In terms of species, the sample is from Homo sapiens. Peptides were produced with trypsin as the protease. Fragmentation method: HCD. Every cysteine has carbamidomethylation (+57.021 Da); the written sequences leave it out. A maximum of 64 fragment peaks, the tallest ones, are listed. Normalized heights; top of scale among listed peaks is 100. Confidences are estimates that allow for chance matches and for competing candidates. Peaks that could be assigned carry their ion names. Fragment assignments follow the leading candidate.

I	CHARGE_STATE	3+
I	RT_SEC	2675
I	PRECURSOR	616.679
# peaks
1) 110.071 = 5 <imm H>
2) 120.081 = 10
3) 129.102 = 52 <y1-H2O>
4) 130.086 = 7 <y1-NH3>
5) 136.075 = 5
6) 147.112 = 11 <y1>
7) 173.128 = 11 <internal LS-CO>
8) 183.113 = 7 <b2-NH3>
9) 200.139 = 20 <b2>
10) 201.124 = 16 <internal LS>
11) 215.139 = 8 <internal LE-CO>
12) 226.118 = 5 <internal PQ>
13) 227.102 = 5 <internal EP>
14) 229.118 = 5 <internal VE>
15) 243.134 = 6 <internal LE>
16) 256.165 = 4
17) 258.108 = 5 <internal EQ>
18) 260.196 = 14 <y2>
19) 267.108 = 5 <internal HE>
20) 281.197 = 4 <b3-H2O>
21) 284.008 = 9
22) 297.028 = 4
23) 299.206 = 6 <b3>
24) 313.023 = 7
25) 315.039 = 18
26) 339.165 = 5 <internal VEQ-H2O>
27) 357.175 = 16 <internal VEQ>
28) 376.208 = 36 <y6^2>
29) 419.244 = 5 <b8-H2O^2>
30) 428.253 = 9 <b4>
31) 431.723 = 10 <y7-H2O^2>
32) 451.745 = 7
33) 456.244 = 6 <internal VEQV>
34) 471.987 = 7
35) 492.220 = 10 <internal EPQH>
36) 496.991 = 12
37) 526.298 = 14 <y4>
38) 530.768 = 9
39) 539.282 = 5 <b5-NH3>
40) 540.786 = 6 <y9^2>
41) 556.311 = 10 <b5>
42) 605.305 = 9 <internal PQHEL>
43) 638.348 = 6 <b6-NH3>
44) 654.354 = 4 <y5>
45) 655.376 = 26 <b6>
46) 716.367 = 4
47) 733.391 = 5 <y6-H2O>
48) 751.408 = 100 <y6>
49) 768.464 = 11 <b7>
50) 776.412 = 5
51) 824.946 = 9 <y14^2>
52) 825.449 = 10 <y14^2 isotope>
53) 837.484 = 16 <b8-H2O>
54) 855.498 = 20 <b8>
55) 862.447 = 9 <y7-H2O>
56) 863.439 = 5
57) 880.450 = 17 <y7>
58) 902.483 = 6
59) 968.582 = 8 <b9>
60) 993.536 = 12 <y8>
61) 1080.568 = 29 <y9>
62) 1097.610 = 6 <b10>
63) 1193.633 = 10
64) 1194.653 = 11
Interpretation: AKVEQVLSLEPQHELK
Match confidence: 99%
Mods: none | Chemical formula: C82H138N22O26 | Intensity explained: 82% | Species: Homo sapiens | Neutral mass: 1847.015 Da